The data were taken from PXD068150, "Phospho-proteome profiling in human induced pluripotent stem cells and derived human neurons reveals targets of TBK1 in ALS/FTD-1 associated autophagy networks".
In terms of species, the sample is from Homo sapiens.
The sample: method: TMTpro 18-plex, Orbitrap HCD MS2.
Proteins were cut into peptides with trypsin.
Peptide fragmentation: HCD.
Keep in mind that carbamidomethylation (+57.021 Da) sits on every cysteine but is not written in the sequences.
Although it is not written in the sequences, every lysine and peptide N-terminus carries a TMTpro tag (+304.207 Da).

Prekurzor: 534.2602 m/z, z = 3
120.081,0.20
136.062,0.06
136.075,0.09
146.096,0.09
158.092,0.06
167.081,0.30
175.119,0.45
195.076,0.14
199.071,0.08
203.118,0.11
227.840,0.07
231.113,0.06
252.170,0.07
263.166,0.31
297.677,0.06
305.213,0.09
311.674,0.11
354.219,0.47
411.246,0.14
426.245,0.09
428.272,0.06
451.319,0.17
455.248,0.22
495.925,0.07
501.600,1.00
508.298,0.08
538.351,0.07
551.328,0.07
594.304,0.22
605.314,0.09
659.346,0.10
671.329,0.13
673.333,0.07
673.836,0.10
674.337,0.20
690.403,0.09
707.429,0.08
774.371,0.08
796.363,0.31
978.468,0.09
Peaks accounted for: 175.119 [y1]; 428.272 [y3]; 263.166 [y4^2]; 594.304 [b3]; 796.363 [b5]; 158.092 [y1-NH3]; 411.246 [y3-NH3]; 508.298 [y4-NH3]; 297.677 [y5-H3PO4^2]; 707.429 [y6-H3PO4]; 354.219 [y6-H3PO4^2]; 455.248 [y8-H3PO4^2]; 978.468 [b7-H3PO4]; 501.600 [p-H3PO4^3]; 305.213 [intact tag]
First choice: SSDSDLS[Phospho]PPRR
Conf.: very high, 99%
Could also be: n/a
PTMs: phosphorylation on S7
Calculated monoisotopic mass: 1599.7579 Da
Intensity explained: 57%
Backbone bonds with an ion: 5 of 10
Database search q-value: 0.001
Source protein: BUD13 homolog (BUD13, Q9BRD0)
Order taken from the database: S1-D3, S4-D5, L6-S7, P9-R10